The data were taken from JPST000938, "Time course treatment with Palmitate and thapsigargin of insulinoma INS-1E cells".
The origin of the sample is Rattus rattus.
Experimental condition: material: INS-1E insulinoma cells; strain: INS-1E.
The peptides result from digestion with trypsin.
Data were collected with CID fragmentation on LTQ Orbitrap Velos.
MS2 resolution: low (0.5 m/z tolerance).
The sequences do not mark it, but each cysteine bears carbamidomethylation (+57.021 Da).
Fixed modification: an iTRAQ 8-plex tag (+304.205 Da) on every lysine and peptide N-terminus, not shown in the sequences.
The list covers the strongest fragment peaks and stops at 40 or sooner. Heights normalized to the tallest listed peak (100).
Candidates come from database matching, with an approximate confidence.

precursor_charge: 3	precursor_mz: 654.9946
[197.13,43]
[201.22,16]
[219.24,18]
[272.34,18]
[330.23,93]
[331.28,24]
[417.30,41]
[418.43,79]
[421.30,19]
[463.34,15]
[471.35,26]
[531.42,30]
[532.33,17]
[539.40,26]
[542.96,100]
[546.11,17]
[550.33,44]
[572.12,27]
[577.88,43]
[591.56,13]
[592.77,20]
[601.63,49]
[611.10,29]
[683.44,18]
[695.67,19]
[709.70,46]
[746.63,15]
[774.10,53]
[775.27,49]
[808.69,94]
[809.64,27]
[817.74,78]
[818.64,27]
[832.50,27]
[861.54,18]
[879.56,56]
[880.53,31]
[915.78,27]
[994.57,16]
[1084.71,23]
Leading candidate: LLDEGHDPVHESPVD, almost certain
Mods: only the fixed ones; Theoretical neutral mass: 1961.9637 Da; From protein: Secretogranin-1 (Chgb, O35314); Stretches of unproven order: D3-G5
Explained peaks: y3 (330.23), y4 (417.30), b1 (418.43), b2 (531.42), b7++ (542.96), b13+++ (577.88), b8++ (591.56), b14+++ (611.10), y6 (683.44), b10++ (709.70), b11++ (774.10), b12-H2O++ (808.69), b12++ (817.74), b5 (832.50), y8 (879.56), y8 iso1 (880.53), b14++ (915.78), y9 (994.57), b7 (1084.71)